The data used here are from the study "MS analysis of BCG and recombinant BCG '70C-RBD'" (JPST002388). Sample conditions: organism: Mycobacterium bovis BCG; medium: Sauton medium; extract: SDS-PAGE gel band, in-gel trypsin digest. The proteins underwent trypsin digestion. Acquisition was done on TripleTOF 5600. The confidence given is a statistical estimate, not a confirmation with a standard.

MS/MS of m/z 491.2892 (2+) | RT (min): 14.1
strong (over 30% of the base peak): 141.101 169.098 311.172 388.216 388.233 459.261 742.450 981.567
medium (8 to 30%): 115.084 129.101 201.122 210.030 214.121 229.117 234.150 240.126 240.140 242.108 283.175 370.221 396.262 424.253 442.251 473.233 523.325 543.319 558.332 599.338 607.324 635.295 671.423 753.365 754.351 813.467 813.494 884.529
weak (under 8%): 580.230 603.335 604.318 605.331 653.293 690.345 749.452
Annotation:
388.22: y4
459.26: y5
169.10: b2
311.17: b4
141.10: a2
742.45: y8
884.53: y10
283.18: a4
671.42: y7
424.25: b5
558.33: y6
813.49: y9
396.26: a5
129.10: y1-H2O
234.15: y2
214.12: int. AAA
240.14: b3
442.25: y5-NH3
370.22: y4-H2O
523.33: b6
Call: PAAALVAPGSK
Assignment confidence: 99%
Modifications: none | Theoretical neutral mass: 980.5655 Da | Mass error: -1.7 ppm | Explained intensity: 55% | Cleavages seen: 8 of 10 | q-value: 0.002 | Measured neutral mass: 980.564 Da | Cleavage: one end was not made by the enzyme | Stretches of unproven order: P8-G9, S10-K11